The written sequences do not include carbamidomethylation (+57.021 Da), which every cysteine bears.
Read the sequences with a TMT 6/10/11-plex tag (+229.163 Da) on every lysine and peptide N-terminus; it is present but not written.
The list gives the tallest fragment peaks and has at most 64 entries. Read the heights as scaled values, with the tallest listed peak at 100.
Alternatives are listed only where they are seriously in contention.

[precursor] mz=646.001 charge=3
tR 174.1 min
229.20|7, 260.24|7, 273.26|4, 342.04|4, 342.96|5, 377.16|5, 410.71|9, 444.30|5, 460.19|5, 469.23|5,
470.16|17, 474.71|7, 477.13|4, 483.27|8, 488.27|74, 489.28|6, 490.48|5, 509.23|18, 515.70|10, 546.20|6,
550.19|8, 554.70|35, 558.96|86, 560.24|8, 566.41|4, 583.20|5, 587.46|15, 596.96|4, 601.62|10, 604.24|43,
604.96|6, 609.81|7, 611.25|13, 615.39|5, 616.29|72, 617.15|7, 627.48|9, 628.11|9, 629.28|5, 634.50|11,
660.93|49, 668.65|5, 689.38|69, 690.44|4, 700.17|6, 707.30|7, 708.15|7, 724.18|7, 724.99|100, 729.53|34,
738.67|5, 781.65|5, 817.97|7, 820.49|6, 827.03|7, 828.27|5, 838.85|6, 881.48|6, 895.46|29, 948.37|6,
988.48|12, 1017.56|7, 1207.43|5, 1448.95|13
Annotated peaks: 260.24 (y2), 410.71 (b6^2), 470.16 (y4-H2O), 488.27 (y4), 489.28 (y4 isotope), 554.70 (b8^2), 560.24 (b4), 604.24 (b9^2), 616.29 (y6), 617.15 (y6 isotope), 660.93 (b10^2), 689.38 (b11^2 or b5-H2O), 707.30 (b5), 724.99 (b12^2), 729.53 (y7), 820.49 (b6), 838.85 (b14^2), 895.46 (b15^2), 948.37 (b7), 988.48 (y9)
Leading candidate: DGTGFLQCVLGAPMIQ
Estimated confidence: secure
Also possible: none close
Theoretical neutral mass: 1934.9797 Da
Explained intensity: 61%
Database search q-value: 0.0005
Neutral mass: 1934.981 Da
Peptide ends: one end was not made by the enzyme
Residues whose order the peaks leave open: D1-G4, G11-A12, P13-M14

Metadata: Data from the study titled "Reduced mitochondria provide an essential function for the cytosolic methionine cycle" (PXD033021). The sample originates from Paratrimastix pyriformis. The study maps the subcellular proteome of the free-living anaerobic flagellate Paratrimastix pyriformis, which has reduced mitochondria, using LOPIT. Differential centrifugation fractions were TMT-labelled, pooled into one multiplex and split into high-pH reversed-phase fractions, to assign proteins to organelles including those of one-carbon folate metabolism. Recorded for this sample: material: cells; tmt channels: differential centrifugation subcellular fractions (LOPIT). Proteins were subjected to digestion with trypsin. The measurements used Orbitrap Fusion as the mass spectrometer and CID for fragmentation. Fragment masses are of low resolution, good to about 0.5 m/z.